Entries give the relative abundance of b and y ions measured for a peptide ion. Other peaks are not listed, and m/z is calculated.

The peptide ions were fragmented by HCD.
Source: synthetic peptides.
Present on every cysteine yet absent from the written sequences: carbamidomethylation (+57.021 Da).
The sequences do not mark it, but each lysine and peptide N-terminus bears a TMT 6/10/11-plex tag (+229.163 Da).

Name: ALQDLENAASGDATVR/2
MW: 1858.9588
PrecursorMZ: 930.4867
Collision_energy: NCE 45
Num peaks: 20
175.119 71 y1
274.187 10 y2
301.207 100 b1
375.235 5 y3
414.291 38 b2
446.272 64 y4
542.350 20 b3
561.299 3 y5
618.321 4 y6
657.377 82 b4
705.353 3 y7
770.461 14 b5
776.390 3 y8
847.427 3 y9
899.504 14 b6
961.470 5 y10
1013.547 7 b7
1084.584 2 b8
1090.512 1 y11
1203.596 4 y12

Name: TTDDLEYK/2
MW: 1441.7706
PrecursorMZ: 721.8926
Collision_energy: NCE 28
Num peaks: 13
331.218 52 b1
376.276 61 y1
432.266 19 b2
539.339 68 y2
547.292 100 b3
662.319 86 b4
668.382 15 y3
775.404 11 b5
781.466 49 y4
896.493 34 y5
904.446 23 b6
1011.520 5 y6
1112.567 3 y7

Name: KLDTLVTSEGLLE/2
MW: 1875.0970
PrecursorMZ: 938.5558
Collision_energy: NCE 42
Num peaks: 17
148.060 15 y1
261.145 21 y2
564.873 100 b6++
587.428 31 b1
615.397 40 b7++
658.913 15 b8++
700.512 10 b2
723.434 11 b9++
751.945 16 b10++
815.539 52 b3
916.587 29 b4
1029.671 31 b5
1128.739 19 b6
1229.787 3 b7
1316.819 2 b8
1445.862 3 b9
1502.883 3 b10

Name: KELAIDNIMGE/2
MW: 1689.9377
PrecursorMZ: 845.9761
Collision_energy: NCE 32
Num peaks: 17
148.060 2 y1
205.082 5 y2
336.122 5 y3
507.342 8 b5++
564.855 50 b6++
587.428 2 b1
621.877 100 b7++
678.419 41 b8++
716.471 2 b2
743.939 8 b9++
772.450 4 b10++
829.555 2 b3
900.592 4 b4
1013.676 2 b5
1128.703 3 b6
1242.746 6 b7
1355.830 1 b8